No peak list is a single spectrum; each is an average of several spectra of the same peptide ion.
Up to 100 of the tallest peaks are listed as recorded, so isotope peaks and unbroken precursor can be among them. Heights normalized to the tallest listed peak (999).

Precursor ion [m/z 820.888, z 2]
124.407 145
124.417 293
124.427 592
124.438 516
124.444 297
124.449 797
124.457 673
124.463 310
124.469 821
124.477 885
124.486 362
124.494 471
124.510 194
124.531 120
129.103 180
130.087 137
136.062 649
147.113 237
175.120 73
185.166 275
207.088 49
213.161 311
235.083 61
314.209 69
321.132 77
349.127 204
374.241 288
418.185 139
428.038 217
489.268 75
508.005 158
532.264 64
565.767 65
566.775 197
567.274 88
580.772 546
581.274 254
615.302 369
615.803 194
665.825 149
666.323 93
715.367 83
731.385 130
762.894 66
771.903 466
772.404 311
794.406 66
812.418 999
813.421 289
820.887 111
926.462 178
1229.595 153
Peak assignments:
147.11,y1 +K
374.24,y4 +GGI
489.27,y5 +D
715.37,y7 +PE
812.42,y8 +P
926.46,y9 +N
532.26,y10++ +H
213.16,b2 +VI
314.21,b3 +T
129.10,y1-H2O
130.09,y1-NH3
794.41,y8-H2O
566.78,y11-H3PO4++
1229.60,y12-H3PO4
615.30,y12-H3PO4++
665.83,y13-H3PO4++
731.39,b7-H3PO4
185.17,a2
771.90,precursor-H3PO4++
820.89,precursor++
567.27,y11-H3PO4++ iso1
615.80,y12-H3PO4++ iso1
666.32,y13-H3PO4++ iso1
772.40,precursor-H3PO4++ iso1
813.42,y8 iso1
Sequence: VITPS(ph)HNPPEDGGIK
Match probability: 0.99
Theoretical neutral mass: 1639.7607 Da
Source protein: Phosphoglucomutase (pgm, P36938)
Protein positions: 142-156
Taxon: Escherichia coli

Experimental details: Sample origin: Escherichia coli. Fragmentation mode: HCD.